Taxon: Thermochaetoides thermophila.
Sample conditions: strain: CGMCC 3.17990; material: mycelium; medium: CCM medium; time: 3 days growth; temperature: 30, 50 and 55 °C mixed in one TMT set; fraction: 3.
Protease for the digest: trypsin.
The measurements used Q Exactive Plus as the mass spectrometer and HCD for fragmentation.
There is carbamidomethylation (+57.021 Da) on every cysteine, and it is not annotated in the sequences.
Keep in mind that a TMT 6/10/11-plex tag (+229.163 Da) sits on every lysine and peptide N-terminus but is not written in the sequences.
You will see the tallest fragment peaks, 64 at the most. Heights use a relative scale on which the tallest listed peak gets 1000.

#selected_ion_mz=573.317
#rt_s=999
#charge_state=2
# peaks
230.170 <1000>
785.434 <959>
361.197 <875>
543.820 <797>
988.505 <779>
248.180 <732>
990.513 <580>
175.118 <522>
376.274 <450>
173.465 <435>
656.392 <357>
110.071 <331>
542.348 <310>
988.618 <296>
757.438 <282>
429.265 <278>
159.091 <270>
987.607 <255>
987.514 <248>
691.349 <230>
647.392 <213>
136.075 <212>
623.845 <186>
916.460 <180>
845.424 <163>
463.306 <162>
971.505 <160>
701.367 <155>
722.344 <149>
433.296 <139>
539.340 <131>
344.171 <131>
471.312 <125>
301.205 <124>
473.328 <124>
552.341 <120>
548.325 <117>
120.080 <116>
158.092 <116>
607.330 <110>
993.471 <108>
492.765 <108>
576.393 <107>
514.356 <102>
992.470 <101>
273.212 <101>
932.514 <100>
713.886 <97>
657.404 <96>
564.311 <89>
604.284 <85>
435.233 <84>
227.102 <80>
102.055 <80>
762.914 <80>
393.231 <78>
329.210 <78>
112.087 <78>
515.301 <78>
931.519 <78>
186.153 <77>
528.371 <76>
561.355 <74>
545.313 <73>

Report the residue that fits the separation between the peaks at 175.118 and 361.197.
The two peaks differ by 186.079; this matches tryptophan (W), residue mass 186.079.

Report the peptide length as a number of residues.
Number of residues: 7.

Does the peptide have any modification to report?
No reportable modification.

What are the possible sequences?
AQINEWR
Confidence in the match: 99%

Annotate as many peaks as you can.
230.170 whole tag; 785.434 b5; 361.197 y2; 175.118 y1; 656.392 b4; 542.348 b3; 757.438 a5; 429.265 b2; 159.091 W immonium; 845.424 y6; 971.505 b6; 344.171 y2-NH3; 301.205 b1; 158.092 y1-NH3; 514.356 a3; 273.212 a1; 564.311 parent-H2O^2; 604.284 y4; 102.055 E immonium; 112.087 R-NH3 immonium

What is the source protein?
non-specific serine/threonine protein kinase (CTHT_0061830, G0SFF2, Chaetomium thermophilum), residues 286 to 292.

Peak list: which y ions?
y1, y2, y4 and y6.

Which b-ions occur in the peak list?
b1, b2, b3, b4, b5 and b6.